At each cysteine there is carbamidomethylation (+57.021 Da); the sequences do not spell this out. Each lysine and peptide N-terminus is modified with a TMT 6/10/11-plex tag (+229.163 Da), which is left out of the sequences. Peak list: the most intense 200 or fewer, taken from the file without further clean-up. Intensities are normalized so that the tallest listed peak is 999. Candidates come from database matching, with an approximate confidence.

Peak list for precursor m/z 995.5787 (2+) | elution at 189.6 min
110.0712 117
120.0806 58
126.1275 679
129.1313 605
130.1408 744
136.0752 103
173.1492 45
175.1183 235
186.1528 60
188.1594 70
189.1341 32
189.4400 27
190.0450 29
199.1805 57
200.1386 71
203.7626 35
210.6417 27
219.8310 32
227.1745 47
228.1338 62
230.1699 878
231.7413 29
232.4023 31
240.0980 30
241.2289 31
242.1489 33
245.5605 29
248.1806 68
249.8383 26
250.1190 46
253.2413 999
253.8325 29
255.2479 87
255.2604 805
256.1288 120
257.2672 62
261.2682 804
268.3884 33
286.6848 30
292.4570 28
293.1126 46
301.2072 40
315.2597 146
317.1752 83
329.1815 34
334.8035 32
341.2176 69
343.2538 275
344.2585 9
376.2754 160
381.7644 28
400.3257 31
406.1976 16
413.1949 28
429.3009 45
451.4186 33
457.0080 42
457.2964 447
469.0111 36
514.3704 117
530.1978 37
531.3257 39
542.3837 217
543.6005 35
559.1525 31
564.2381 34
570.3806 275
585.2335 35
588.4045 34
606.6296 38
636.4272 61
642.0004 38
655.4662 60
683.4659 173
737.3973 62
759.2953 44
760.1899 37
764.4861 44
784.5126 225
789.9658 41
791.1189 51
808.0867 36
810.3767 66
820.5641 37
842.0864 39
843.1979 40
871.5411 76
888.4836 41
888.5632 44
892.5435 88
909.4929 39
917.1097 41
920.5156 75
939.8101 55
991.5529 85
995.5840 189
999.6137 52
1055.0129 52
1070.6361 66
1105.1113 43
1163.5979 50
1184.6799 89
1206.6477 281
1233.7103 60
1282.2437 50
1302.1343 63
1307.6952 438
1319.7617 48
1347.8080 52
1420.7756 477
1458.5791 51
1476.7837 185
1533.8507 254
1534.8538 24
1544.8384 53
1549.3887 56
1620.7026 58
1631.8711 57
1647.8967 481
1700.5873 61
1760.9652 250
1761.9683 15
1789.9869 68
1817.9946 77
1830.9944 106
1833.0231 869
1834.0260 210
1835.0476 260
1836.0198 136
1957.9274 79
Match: LNILTSQANYELLIR
Probability: 0.99
PTMs: only the fixed ones; Molecular formula: C87[13C]4H153N22[15N]O26; Mass error: -1.7 ppm; Intensity explained: 48%; Bonds covered: 11 of 14; Neutral mass: 1989.143 Da
What each peak is: tag reporter = 126.13; tag reporter = 129.13; tag reporter = 130.14; Imm-Y = 136.08; y1+ = 175.12; intact tag = 230.17; a1+ = 315.26; int NIL = 341.22; b1+ = 343.25; b1+ 13C = 344.26; int YEL = 406.20; a2+ = 429.30; b2+ = 457.30; y4+ = 514.37; a3+ = 542.38; b3+ = 570.38; a4+ = 655.47; b4+ = 683.47; b5+ = 784.51; b6+ = 871.54; y7+ = 920.52; y8+ = 991.55; parent++ = 995.58; b8+ = 1070.64; b9+ = 1184.68; y10+ = 1206.65; y11+ = 1307.70; y12+ = 1420.78; b11+ = 1476.78; y13+ = 1533.85; y13+ 13C = 1534.85; y14+ = 1647.90

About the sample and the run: Biological source: Mytilus galloprovincialis. The sample: run type: fraction series; material: gills; mixed conditions: control, solvent control (acetone) and TDCPP 10 µg/L at 7 and 28 days; extract: high pH reversed-phase peptide fraction; fraction: fraction 7. Protein digestion was performed with trypsin. Acquisition instrument: LTQ Orbitrap Elite.